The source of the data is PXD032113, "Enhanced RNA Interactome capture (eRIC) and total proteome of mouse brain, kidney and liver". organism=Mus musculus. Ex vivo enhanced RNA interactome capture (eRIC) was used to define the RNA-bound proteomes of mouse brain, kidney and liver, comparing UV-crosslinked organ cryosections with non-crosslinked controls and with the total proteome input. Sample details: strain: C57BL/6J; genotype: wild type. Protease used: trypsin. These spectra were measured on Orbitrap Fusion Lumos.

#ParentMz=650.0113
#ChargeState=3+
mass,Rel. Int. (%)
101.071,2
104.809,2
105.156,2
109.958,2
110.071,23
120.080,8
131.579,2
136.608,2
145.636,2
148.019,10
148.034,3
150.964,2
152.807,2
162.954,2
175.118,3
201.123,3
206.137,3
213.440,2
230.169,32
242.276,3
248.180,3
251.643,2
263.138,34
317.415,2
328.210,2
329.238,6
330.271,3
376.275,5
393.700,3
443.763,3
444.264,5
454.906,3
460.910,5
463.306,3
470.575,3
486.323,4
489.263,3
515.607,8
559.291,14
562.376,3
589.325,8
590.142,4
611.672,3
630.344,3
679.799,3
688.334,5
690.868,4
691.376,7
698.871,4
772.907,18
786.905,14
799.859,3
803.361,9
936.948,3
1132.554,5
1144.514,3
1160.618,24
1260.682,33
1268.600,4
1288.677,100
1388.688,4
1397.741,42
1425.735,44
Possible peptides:
1. [TMT6plex]-VDDEDK[TMT6plex]QHFIPF (secure, 99%)
PTMs: a TMT 6/10/11-plex tag on the N-terminus and a TMT 6/10/11-plex tag on K6 | Chemical formula: C84[13C]8H136N18[15N]2O26 | Monoisotopic mass: 1947.0144 Da | Matched intensity: 70% | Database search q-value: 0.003 | Protein match: Dedicator of cytokinesis protein 1 (Dock1, Q8BUR4) | Taxon: Mus musculus | Neutral mass: 1947.012 Da | Order not fixed by the main ion series: P11-F12
Annotated peaks:
101.071 imm Q
110.071 imm H
120.080 imm F
230.169 whole tag
263.138 y2
329.238 b1
444.264 b2
486.323 internal K[TMT6plex]Q
559.291 b3
688.334 b4
786.905 b9(2+)
803.361 b5
1160.618 b6
1260.682 y8
1288.677 b7
1397.741 a8
1425.735 b8